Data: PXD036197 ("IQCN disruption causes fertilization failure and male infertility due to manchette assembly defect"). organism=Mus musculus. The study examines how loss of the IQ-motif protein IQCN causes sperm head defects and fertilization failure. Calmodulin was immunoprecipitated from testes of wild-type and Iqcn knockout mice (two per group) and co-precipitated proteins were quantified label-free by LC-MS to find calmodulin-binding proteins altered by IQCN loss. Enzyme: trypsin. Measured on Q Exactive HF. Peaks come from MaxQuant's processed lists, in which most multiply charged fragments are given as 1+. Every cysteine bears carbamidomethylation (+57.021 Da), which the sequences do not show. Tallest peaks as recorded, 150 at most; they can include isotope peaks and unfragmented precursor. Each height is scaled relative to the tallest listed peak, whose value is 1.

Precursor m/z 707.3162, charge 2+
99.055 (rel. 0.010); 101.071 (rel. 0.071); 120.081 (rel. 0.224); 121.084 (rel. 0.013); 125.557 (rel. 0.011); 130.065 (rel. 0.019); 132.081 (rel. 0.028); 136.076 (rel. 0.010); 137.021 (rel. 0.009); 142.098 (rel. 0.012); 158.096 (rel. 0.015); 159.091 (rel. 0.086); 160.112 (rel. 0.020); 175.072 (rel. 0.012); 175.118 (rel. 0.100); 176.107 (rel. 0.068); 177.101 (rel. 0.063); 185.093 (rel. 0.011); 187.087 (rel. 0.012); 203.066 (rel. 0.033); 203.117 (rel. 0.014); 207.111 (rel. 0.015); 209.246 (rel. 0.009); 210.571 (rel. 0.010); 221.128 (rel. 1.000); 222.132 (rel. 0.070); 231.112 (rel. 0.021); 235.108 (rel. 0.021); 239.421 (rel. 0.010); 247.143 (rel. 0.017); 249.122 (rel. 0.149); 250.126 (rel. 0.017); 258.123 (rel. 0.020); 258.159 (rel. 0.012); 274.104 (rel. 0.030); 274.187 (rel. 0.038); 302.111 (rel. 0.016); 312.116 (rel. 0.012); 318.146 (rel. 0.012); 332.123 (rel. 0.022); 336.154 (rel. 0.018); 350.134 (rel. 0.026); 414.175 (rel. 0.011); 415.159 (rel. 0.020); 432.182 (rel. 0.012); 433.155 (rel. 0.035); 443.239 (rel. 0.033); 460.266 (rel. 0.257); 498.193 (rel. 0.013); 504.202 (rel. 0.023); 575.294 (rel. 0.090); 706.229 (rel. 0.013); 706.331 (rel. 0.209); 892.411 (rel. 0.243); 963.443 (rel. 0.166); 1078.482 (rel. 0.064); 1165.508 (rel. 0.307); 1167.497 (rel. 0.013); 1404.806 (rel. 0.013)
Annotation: [(175.12, "y1"), (274.19, "y2"), (460.27, "y3"), (575.29, "y4"), (892.41, "y6"), (963.44, "y7"), (1078.48, "y8"), (1165.51, "y9"), (249.12, "b2"), (336.15, "b3"), (443.24, "y3-NH3"), (231.11, "b2-H2O"), (318.15, "b3-H2O"), (221.13, "a2"), (175.07, "int(SD-CO)"), (203.07, "int(SD)"), (207.11, "int(FS-CO)"), (235.11, "int(FS)"), (258.12, "int(AW)"), (274.10, "int(SDA)"), (302.11, "int(DW)"), (332.12, "int(FSD-H2O)"), (350.13, "int(FSD)"), (433.16, "int(WMD)"), (120.08, "immonium F"), (159.09, "immonium W"), (121.08, "immonium F M+1"), (222.13, "a2 M+1"), (250.13, "b2 M+1")]
Top hit: TFSDAWMDWVR
How sure: very high, 99%
Mods: none | Elemental formula: C65H88N16O18S | Theoretical neutral mass: 1412.6183 Da | Backbone bonds with an ion: 8 of 10 | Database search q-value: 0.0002 | Cleavage: one end was not made by the enzyme | Order not fixed by the main ion series: T1-F2, W6-M7